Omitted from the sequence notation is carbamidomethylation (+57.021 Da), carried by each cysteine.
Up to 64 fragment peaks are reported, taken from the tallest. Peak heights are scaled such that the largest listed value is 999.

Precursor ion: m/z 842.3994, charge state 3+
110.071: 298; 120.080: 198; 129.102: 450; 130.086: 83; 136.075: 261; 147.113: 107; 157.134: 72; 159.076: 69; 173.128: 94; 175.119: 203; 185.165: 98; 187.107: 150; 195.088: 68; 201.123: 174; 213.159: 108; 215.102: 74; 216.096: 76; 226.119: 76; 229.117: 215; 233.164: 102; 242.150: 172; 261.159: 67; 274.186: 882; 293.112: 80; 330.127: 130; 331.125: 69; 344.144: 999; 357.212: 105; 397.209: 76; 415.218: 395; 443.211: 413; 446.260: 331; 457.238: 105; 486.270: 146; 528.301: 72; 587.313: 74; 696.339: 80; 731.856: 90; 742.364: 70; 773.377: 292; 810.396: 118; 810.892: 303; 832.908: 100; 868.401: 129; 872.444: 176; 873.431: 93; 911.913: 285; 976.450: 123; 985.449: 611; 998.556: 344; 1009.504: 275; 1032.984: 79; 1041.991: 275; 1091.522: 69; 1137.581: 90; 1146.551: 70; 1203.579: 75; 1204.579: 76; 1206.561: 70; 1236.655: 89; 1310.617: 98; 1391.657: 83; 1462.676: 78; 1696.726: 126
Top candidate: LDDVIFSDSAATSGHHVGETPDVR
Match confidence: 0.99
Formula: C107H165N31O40
Theoretical neutral mass: 2524.1830 Da
Residues whose order the peaks leave open: S9-A10, T12-S13, G18-E19, P21-D22
Labelled peaks: [(110.07, "imm H"), (120.08, "imm F"), (159.08, "internal SA"), (175.12, "y(1)"), (185.17, "internal VI-CO"), (187.11, "internal DV-CO"), (195.09, "internal GH"), (201.12, "a(2)"), (213.16, "internal VI"), (215.10, "internal DV"), (229.12, "b(2)"), (233.16, "internal IF-CO"), (261.16, "internal IF"), (274.19, "y(2)"), (330.13, "internal DDV"), (344.14, "b(3)"), (415.22, "a(4)"), (443.21, "b(4)"), (486.27, "y(4)"), (587.31, "y(5)"), (696.34, "y(13)(2+)"), (731.86, "y(14)(2+)"), (773.38, "y(7)"), (810.89, "y(16)(2+)"), (868.40, "y(17)(2+)"), (872.44, "y(8)"), (911.91, "y(18)(2+)"), (976.45, "y(19)-H2O(2+)"), (985.45, "y(19)(2+)"), (1009.50, "y(9)"), (1032.98, "y(20)-H2O(2+)"), (1041.99, "y(20)(2+)"), (1091.52, "y(21)(2+)"), (1146.55, "y(10)"), (1203.58, "y(11)"), (1204.58, "y(11) M+1"), (1206.56, "y(23)(2+)"), (1391.66, "y(13)")]

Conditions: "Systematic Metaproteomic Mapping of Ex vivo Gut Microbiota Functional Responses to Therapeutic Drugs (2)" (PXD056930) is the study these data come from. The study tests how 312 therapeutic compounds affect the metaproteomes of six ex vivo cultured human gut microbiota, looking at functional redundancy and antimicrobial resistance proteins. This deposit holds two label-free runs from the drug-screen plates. Sample details: organism: human gut metagenome; material: feces (ex vivo cultured gut microbiota). The protease here was trypsin. Instrument used: Orbitrap Exploris 480. Fragmentation used: HCD.